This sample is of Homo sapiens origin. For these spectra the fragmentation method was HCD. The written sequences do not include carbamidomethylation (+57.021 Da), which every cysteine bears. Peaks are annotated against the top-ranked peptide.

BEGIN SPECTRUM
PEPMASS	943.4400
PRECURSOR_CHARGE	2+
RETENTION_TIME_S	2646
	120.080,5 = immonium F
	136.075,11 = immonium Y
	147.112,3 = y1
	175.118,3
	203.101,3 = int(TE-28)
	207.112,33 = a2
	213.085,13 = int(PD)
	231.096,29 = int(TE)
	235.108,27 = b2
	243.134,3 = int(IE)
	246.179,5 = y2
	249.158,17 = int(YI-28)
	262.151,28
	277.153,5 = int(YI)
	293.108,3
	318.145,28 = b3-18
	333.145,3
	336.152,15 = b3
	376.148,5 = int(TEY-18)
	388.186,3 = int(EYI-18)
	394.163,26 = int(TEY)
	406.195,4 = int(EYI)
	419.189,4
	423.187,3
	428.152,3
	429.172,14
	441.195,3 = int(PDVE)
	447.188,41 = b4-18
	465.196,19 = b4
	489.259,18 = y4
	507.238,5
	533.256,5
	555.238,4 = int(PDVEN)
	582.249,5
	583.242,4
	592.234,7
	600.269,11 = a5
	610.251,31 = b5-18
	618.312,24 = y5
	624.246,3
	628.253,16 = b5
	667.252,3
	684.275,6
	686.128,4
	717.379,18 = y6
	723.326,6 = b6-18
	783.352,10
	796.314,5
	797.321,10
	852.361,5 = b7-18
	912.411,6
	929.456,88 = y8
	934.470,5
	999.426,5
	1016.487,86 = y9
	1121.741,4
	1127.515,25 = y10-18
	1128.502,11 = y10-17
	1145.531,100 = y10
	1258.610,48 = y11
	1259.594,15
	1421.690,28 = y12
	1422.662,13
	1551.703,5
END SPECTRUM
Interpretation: SFTEYIESPDVENEVK
Match probability: 0.99
Other contenders: none found
Formula: C83H124N18O32
Calculated monoisotopic mass: 1884.8629 Da
Precursor error: +1.3 ppm
Intensity explained: 82%
Neutral mass: 1884.865 Da